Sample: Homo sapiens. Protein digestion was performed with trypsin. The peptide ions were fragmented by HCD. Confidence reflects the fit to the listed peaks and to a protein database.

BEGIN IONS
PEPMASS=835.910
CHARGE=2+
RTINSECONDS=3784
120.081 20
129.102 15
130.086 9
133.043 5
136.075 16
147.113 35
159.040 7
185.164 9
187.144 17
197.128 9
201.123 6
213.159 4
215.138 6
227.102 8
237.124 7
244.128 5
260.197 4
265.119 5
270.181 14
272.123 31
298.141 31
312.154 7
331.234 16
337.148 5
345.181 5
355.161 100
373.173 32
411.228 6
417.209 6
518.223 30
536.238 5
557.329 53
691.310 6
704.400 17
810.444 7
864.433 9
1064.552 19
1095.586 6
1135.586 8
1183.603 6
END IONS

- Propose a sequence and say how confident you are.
  (carb)-DLTYASLC(cam)FPEAIK
Probability: 0.99

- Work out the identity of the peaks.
  147.11 → y(1)
260.20 → y(2)
331.23 → y(3)
557.33 → y(5)
704.40 → y(6)
864.43 → y(7)
1064.55 → y(9)
1135.59 → y(10)
159.04 → b(1)
272.12 → b(2)
373.17 → b(3)
536.24 → b(4)
129.10 → y(1)-H2O
130.09 → y(1)-NH3
355.16 → b(3)-H2O
518.22 → b(4)-H2O
244.13 → a(2)
345.18 → a(3)
187.14 → int LT-CO
197.13 → int LT-H2O
201.12 → int SL
215.14 → int LT
227.10 → int PE
237.12 → int TY-CO
265.12 → int TY
298.14 → int PEA
120.08 → F immonium
133.04 → C(cam) immonium
136.08 → Y immonium

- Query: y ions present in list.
  y1, y2, y3, y5, y6, y7, y9 and y10.